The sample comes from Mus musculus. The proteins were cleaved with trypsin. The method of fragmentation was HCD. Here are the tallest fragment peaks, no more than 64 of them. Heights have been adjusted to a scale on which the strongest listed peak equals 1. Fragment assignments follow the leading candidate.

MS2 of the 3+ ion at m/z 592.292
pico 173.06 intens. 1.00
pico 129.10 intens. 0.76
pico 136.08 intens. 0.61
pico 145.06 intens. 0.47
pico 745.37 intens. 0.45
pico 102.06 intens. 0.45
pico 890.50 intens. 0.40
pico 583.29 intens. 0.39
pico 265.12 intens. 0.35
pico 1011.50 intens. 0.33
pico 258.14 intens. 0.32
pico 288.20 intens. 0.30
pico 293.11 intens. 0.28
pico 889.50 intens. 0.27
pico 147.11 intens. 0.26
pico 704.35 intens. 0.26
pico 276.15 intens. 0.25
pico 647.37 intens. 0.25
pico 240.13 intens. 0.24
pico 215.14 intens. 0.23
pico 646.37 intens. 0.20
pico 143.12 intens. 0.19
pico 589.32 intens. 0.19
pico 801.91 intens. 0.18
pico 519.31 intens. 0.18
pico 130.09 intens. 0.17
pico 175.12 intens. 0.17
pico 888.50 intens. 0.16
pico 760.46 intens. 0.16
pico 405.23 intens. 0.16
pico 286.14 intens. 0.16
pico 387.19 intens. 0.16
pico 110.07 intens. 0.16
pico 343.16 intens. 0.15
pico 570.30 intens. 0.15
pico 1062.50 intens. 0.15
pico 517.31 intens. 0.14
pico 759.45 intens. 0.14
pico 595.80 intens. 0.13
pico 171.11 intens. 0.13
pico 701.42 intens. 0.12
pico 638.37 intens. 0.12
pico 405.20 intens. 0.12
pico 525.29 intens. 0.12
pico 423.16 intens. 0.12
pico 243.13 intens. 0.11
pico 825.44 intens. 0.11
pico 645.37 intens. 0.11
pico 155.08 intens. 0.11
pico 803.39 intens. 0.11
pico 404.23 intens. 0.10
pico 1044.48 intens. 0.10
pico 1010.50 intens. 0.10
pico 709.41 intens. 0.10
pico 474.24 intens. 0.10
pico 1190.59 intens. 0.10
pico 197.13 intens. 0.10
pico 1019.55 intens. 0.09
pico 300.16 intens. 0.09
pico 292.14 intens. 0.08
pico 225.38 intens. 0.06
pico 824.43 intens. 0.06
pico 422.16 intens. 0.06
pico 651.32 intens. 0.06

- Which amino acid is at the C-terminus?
  It is lysine (K).

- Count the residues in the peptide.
  Residues: 15.

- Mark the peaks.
  b1 at 173.06, y1-H2O at 129.10, a1 at 145.06, y13^2+ at 745.37, immonium E at 102.06, a2 at 258.14, y1 at 147.11, y6 at 704.35, y2 at 276.15, y5 at 589.32, y14^2+ at 801.91, y1-NH3 at 130.09, b2 at 286.14, y3-H2O at 387.19, b3 at 343.16, y9 at 1062.50, y10^2+ at 595.80, y3 at 405.20, y9-H2O at 1044.48, y8^2+ at 474.24, y10 at 1190.59, int(GLE) at 300.16, y11-H2O^2+ at 651.32

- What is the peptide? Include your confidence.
  - [+43.0058]-ELGLEKDDKDAIEEK (very likely)